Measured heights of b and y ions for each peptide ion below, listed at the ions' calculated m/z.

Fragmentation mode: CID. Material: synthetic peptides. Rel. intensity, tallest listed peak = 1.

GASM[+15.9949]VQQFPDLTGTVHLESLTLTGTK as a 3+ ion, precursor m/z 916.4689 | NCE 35
{305.182, 0.021} (y(3))
{363.133, 0.006} (b(4))
{462.202, 0.112} (b(5))
{519.314, 0.007} (y(5))
{590.260, 0.100} (b(6))
{620.361, 0.031} (y(6))
{649.869, 0.034} (y(12) 2+)
{700.393, 0.060} (y(13) 2+)
{718.319, 0.138} (b(7))
{728.904, 0.115} (y(14) 2+)
{733.445, 0.061} (y(7))
{820.477, 0.050} (y(8))
{843.401, 0.052} (b(16) 2+)
{865.387, 0.377} (b(8))
{893.483, 0.184} (y(17) 2+)
{949.520, 0.101} (y(9))
{964.465, 0.036} (b(18) 2+)
{1015.544, 1.000} (y(19) 2+)
{1062.604, 0.070} (y(10))
{1064.523, 0.068} (b(20) 2+)
{1077.467, 0.036} (b(10))
{1079.573, 0.532} (y(20) 2+)
{1143.602, 0.490} (y(21) 2+)
{1190.551, 0.036} (b(11))
{1193.137, 0.292} (y(22) 2+)
{1199.663, 0.094} (y(11))
{1250.623, 0.005} (b(24) 2+)
{1266.654, 0.065} (y(23) 2+)
{1291.599, 0.022} (b(12))
{1298.731, 0.019} (y(12))
{1301.147, 0.037} (b(25) 2+)
{1345.689, 0.012} (y(25) 2+)
{1348.620, 0.011} (b(13))
{1399.779, 0.017} (y(13))
{1449.668, 0.012} (b(14))
{1456.801, 0.005} (y(14))
{1548.736, 0.008} (b(15))
{1557.848, 0.012} (y(15))
{1670.932, 0.009} (y(16))
{1685.795, 0.008} (b(16))
{1883.012, 0.007} (y(18))

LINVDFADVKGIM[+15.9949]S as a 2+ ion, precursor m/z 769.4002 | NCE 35
{227.175, 0.025} (b(2))
{253.085, 0.140} (y(2))
{341.218, 0.182} (b(3))
{366.169, 0.016} (y(3))
{383.194, 0.017} (y(7) 2+)
{423.191, 0.100} (y(4))
{440.287, 0.206} (b(4))
{492.247, 0.010} (y(9) 2+)
{551.286, 0.678} (y(5))
{555.314, 0.229} (b(5))
{558.308, 0.012} (b(10) 2+)
{599.295, 0.017} (y(11) 2+)
{643.361, 0.078} (b(12) 2+)
{650.354, 0.305} (y(6))
{656.316, 0.278} (y(12) 2+)
{702.382, 0.309} (b(6))
{716.879, 0.586} (b(13) 2+)
{773.419, 0.034} (b(7))
{836.418, 0.559} (y(8))
{888.446, 0.176} (b(8))
{983.487, 0.521} (y(9))
{987.515, 0.430} (b(9))
{1098.514, 1.000} (y(10))
{1115.609, 0.106} (b(10))
{1172.631, 0.039} (b(11))
{1197.582, 0.167} (y(11))
{1285.715, 0.584} (b(12))
{1311.625, 0.267} (y(12))
{1424.709, 0.003} (y(13))

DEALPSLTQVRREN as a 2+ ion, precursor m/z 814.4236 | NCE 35
{245.077, 0.044} (b(2))
{262.103, 0.001} (y(2))
{316.114, 0.098} (b(3))
{418.204, 0.022} (y(3))
{429.198, 0.021} (b(4))
{451.744, 0.003} (y(7) 2+)
{508.286, 0.007} (y(8) 2+)
{526.251, 0.017} (b(5))
{574.306, 0.013} (y(4))
{600.328, 0.090} (y(10) 2+)
{613.283, 0.006} (b(6))
{656.870, 0.052} (y(11) 2+)
{673.374, 0.005} (y(5))
{683.875, 0.318} (b(12) 2+)
{692.389, 0.456} (y(12) 2+)
{726.367, 0.019} (b(7))
{748.397, 0.878} (b(13) 2+)
{756.910, 1.000} (y(13) 2+)
{801.433, 0.004} (y(6))
{827.415, 0.002} (b(8))
{902.480, 0.009} (y(7))
{955.473, 0.005} (b(9))
{1015.564, 0.004} (y(8))
{1054.542, 0.008} (b(10))
{1102.596, 0.005} (y(9))
{1199.649, 0.039} (y(10))
{1210.643, 0.021} (b(11))
{1312.733, 0.001} (y(11))
{1366.744, 0.002} (b(12))
{1383.770, 0.001} (y(12))
{1495.786, 0.001} (b(13))

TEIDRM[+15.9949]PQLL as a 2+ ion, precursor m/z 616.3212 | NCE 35
{231.098, 0.085} (b(2))
{245.186, 0.059} (y(2))
{308.158, 0.001} (b(5) 2+)
{344.182, 0.019} (b(3))
{373.245, 0.009} (y(3))
{381.676, 0.002} (b(6) 2+)
{387.221, 0.002} (y(6) 2+)
{430.203, 0.006} (b(7) 2+)
{459.209, 0.023} (b(4))
{470.297, 0.206} (y(4))
{494.232, 0.261} (b(8) 2+)
{501.276, 0.151} (y(8) 2+)
{550.774, 1.000} (b(9) 2+)
{565.797, 0.008} (y(9) 2+)
{615.310, 0.001} (b(5))
{617.333, 0.001} (y(5))
{762.345, 0.262} (b(6))
{773.434, 0.037} (y(6))
{859.398, 0.009} (b(7))
{888.461, 0.086} (y(7))
{987.456, 0.170} (b(8))
{1001.545, 0.103} (y(8))
{1100.541, 0.011} (b(9))

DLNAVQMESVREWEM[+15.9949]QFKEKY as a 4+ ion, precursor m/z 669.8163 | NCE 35
{220.113, 0.001} (y(3) 2+)
{229.118, 0.074} (b(2))
{281.485, 0.005} (y(6) 3+)
{284.160, 0.005} (y(4) 2+)
{310.176, 0.097} (y(2))
{330.497, 0.005} (y(7) 3+)
{343.161, 0.054} (b(3))
{373.511, 0.004} (y(8) 3+)
{414.198, 0.110} (b(4))
{421.724, 0.008} (y(6) 2+)
{435.538, 0.003} (y(9) 3+)
{439.219, 0.015} (y(3))
{478.552, 0.026} (y(10) 3+)
{495.242, 0.047} (y(7) 2+)
{513.267, 0.078} (b(5))
{530.585, 0.121} (y(11) 3+)
{563.608, 0.045} (y(12) 3+)
{567.314, 0.037} (y(4))
{592.619, 0.088} (y(13) 3+)
{622.309, 0.058} (b(11) 2+)
{635.633, 0.103} (y(14) 3+)
{641.325, 0.212} (b(6))
{652.803, 1.000} (y(9) 2+)
{679.313, 0.166} (y(15) 3+)
{686.830, 0.009} (b(12) 2+)
{714.382, 0.042} (y(5))
{717.324, 0.193} (y(10) 2+)
{772.366, 0.019} (b(7))
{778.701, 0.588} (y(18) 3+)
{779.870, 0.397} (b(13) 2+)
{789.696, 0.040} (b(19) 3+)
{795.375, 0.063} (y(11) 2+)
{832.395, 0.188} (b(20) 3+)
{842.441, 0.017} (y(6))
{844.391, 0.016} (b(14) 2+)
{854.410, 0.024} (y(20) 3+)
{888.425, 0.020} (y(13) 2+)
{901.408, 0.086} (b(8))
{917.909, 0.011} (b(15) 2+)
{952.946, 0.020} (y(14) 2+)
{988.440, 0.007} (b(9))
{989.476, 0.007} (y(7))
{1018.466, 0.019} (y(15) 2+)
{1055.472, 0.005} (b(17) 2+)
{1082.495, 0.035} (y(16) 2+)
{1087.509, 0.003} (b(10))
{1118.519, 0.004} (y(8))
{1119.520, 0.002} (b(18) 2+)
{1167.548, 0.003} (y(18) 2+)
{1184.041, 0.002} (b(19) 2+)
{1224.570, 0.003} (y(19) 2+)
{1243.610, 0.003} (b(11))
{1248.088, 0.001} (b(20) 2+)
{1304.598, 0.001} (y(9))
{1372.653, 0.001} (b(12))

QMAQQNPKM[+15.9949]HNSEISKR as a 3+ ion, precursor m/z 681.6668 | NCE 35
{260.106, 0.019} (b(2))
{303.214, 0.013} (y(2))
{331.143, 0.056} (b(3))
{390.246, 0.070} (y(3))
{417.227, 0.070} (y(7) 2+)
{459.202, 0.046} (b(4))
{485.757, 0.168} (y(8) 2+)
{503.330, 0.151} (y(4))
{559.275, 0.246} (y(9) 2+)
{587.261, 0.028} (b(5))
{605.776, 0.045} (b(10) 2+)
{623.322, 0.074} (y(10) 2+)
{632.373, 0.102} (y(5))
{662.798, 0.071} (b(11) 2+)
{671.848, 1.000} (y(11) 2+)
{701.304, 0.038} (b(6))
{706.314, 0.032} (b(12) 2+)
{719.405, 0.301} (y(6))
{728.870, 0.315} (y(12) 2+)
{792.899, 0.185} (y(13) 2+)
{827.377, 0.006} (b(14) 2+)
{833.448, 0.264} (y(7))
{892.447, 0.808} (y(15) 2+)
{926.451, 0.515} (b(8))
{934.941, 0.079} (b(16) 2+)
{970.506, 0.080} (y(8))
{1073.487, 0.013} (b(9))
{1117.542, 0.015} (y(9))
{1342.690, 0.005} (y(11))

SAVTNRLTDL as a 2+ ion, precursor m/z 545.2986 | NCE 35
{159.076, 0.033} (b(2))
{247.129, 0.386} (y(2))
{258.145, 0.170} (b(3))
{309.184, 0.001} (y(5) 2+)
{315.172, 0.009} (b(6) 2+)
{348.177, 0.215} (y(3))
{359.193, 0.101} (b(4))
{366.206, 0.004} (y(6) 2+)
{371.714, 0.039} (b(7) 2+)
{416.730, 0.088} (y(7) 2+)
{422.238, 0.086} (b(8) 2+)
{461.261, 0.135} (y(4))
{466.264, 0.727} (y(8) 2+)
{473.235, 0.023} (b(5))
{479.751, 1.000} (b(9) 2+)
{501.783, 0.045} (y(9) 2+)
{617.362, 0.074} (y(5))
{629.337, 0.214} (b(6))
{731.405, 0.272} (y(6))
{742.421, 0.667} (b(7))
{832.452, 0.835} (y(7))
{843.468, 0.920} (b(8))
{931.521, 0.243} (y(8))
{958.495, 0.153} (b(9))
{1002.558, 0.002} (y(9))

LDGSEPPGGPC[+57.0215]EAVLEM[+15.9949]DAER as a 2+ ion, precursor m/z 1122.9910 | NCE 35
{373.172, 0.001} (b(4))
{375.199, 0.016} (y(3))
{490.226, 0.015} (y(4))
{502.214, 0.007} (b(5))
{599.267, 0.005} (b(6))
{637.261, 0.031} (y(5))
{696.320, 0.006} (b(7))
{718.313, 0.005} (y(12) 2+)
{746.824, 0.002} (y(13) 2+)
{753.341, 0.015} (b(8))
{766.304, 0.075} (y(6))
{775.335, 0.009} (y(14) 2+)
{810.363, 0.033} (b(9))
{872.387, 1.000} (y(16) 2+)
{879.388, 0.112} (y(7))
{907.416, 0.002} (b(10))
{936.909, 0.022} (y(17) 2+)
{978.456, 0.041} (y(8))
{980.425, 0.009} (y(18) 2+)
{1008.935, 0.083} (y(19) 2+)
{1049.493, 0.033} (y(9))
{1066.449, 0.005} (y(20) 2+)
{1067.446, 0.012} (b(11))
{1178.536, 0.017} (y(10))
{1196.489, 0.014} (b(12))
{1267.526, 0.014} (b(13))
{1338.566, 0.004} (y(11))
{1366.594, 0.058} (b(14))
{1435.619, 0.062} (y(12))
{1479.678, 0.040} (b(15))
{1492.641, 0.040} (y(13))
{1549.662, 0.020} (y(14))
{1608.721, 0.020} (b(16))
{1646.715, 0.048} (y(15))
{1743.768, 0.047} (y(16))
{1755.756, 0.006} (b(17))
{1870.783, 0.009} (b(18))
{1872.810, 0.002} (y(17))
{1941.820, 0.004} (b(19))

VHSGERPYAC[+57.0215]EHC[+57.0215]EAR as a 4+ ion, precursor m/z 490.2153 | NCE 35
{175.119, 0.029} (y(1))
{191.098, 0.022} (b(4) 2+)
{237.135, 0.825} (b(2))
{246.156, 0.318} (y(2))
{255.133, 0.011} (b(7) 3+)
{268.118, 0.043} (y(4) 2+)
{321.125, 0.006} (y(7) 3+)
{324.167, 0.131} (b(3))
{333.670, 0.082} (b(6) 2+)
{336.648, 0.154} (y(5) 2+)
{375.199, 0.100} (y(3))
{381.188, 0.019} (b(4))
{382.196, 0.013} (b(7) 2+)
{386.510, 0.006} (b(10) 3+)
{399.159, 0.005} (y(9) 3+)
{401.169, 0.015} (y(6) 2+)
{429.524, 0.014} (b(11) 3+)
{431.510, 0.040} (y(10) 3+)
{463.728, 0.115} (b(8) 2+)
{475.211, 0.220} (b(12) 3+)
{483.543, 0.073} (y(11) 3+)
{499.246, 0.040} (b(9) 2+)
{510.231, 0.009} (b(5))
{516.703, 0.043} (y(8) 2+)
{528.554, 0.048} (b(13) 3+)
{535.229, 0.463} (y(4))
{545.565, 1.000} (y(13) 3+)
{571.568, 0.228} (b(14) 3+)
{579.261, 0.017} (b(10) 2+)
{595.247, 0.042} (b(15) 3+)
{620.262, 0.444} (y(15) 3+)
{643.783, 0.057} (b(11) 2+)
{646.761, 0.292} (y(10) 2+)
{666.332, 0.018} (b(6))
{672.288, 0.101} (y(5))
{712.312, 0.025} (b(12) 2+)
{724.812, 0.022} (y(11) 2+)
{789.333, 0.007} (y(12) 2+)
{792.328, 0.006} (b(13) 2+)
{801.331, 0.012} (y(6))
{861.360, 0.018} (y(14) 2+)
{926.448, 0.002} (b(8))
{961.361, 0.007} (y(7))
{997.485, 0.006} (b(9))
{1032.399, 0.008} (y(8))
{1286.558, 0.002} (b(11))

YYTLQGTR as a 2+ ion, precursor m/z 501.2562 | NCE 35
{175.119, 0.015} (y(1))
{276.167, 0.024} (y(2))
{327.134, 0.350} (b(2))
{333.188, 0.187} (y(3))
{338.193, 0.015} (y(6) 2+)
{419.725, 0.011} (y(7) 2+)
{428.182, 0.136} (b(3))
{461.247, 0.188} (y(4))
{541.266, 0.031} (b(4))
{574.331, 0.171} (y(5))
{669.324, 0.077} (b(5))
{675.378, 1.000} (y(6))
{726.346, 0.014} (b(6))
{827.393, 0.016} (b(7))
{838.442, 0.033} (y(7))

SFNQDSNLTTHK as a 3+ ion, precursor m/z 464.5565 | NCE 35
{147.113, 0.002} (y(1))
{235.108, 0.059} (b(2))
{243.637, 0.008} (y(4) 2+)
{284.172, 0.003} (y(2))
{300.179, 0.003} (y(5) 2+)
{349.151, 0.007} (b(3))
{357.201, 0.006} (y(6) 2+)
{385.219, 0.007} (y(3))
{400.717, 0.018} (y(7) 2+)
{458.230, 0.038} (y(8) 2+)
{477.209, 0.004} (b(4))
{486.267, 0.021} (y(4))
{522.259, 0.050} (y(9) 2+)
{579.281, 1.000} (y(10) 2+)
{592.236, 0.010} (b(5))
{599.351, 0.007} (y(5))
{623.278, 0.007} (b(11) 2+)
{652.815, 0.031} (y(11) 2+)
{679.268, 0.002} (b(6))
{713.394, 0.005} (y(6))
{793.311, 0.006} (b(7))
{800.426, 0.006} (y(7))
{906.395, 0.001} (b(8))
{915.453, 0.011} (y(8))
{1007.443, 0.001} (b(9))
{1043.512, 0.001} (y(9))